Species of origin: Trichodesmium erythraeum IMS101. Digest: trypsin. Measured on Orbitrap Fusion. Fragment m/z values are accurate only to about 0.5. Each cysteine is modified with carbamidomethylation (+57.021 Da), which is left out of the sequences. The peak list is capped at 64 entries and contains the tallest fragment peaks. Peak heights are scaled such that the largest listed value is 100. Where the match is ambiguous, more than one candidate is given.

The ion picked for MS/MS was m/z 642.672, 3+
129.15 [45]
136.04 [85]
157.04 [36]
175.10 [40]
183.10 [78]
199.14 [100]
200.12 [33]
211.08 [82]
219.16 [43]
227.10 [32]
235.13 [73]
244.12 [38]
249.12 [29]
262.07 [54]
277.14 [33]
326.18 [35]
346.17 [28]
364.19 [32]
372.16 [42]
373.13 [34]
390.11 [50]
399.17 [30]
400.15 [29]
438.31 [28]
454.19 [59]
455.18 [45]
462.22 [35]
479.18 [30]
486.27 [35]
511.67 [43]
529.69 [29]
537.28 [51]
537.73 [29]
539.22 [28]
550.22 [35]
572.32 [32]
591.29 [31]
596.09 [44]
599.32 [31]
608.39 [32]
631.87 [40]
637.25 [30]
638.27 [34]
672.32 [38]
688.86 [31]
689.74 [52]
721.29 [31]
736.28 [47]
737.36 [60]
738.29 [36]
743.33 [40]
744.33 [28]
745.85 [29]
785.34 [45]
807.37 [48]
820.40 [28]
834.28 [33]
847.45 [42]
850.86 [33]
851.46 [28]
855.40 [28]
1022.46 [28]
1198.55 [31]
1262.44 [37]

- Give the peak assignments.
  y2 at 262.07, y3 at 390.11, y4 at 537.28, y5 at 608.39, y6 at 737.36, y11 at 1262.44, y11²⁺ at 631.87, y12²⁺ at 688.86, y13²⁺ at 745.85, y15²⁺ at 850.86, b2 at 227.10, b5 at 550.22, y1-H2O at 129.15, a2 at 199.14, y6 iso1 at 738.29

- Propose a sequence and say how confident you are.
  IIPLINSGSFM(ox)EAFKDK (near certain, 99%)

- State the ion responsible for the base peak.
  The signal at m/z 199.14 corresponds to a2, namely the first 2 residues (II), charge 1+, minus CO.

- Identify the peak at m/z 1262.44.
  m/z 1262.44: y11, the last 11 residues (SGSFMEAFKDK), charge 1+.

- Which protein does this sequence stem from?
  Glucokinase (glk, Q117X6), residues 303 to 319.

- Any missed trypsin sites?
  The missed-cleavage count is 1, with no cut after K15.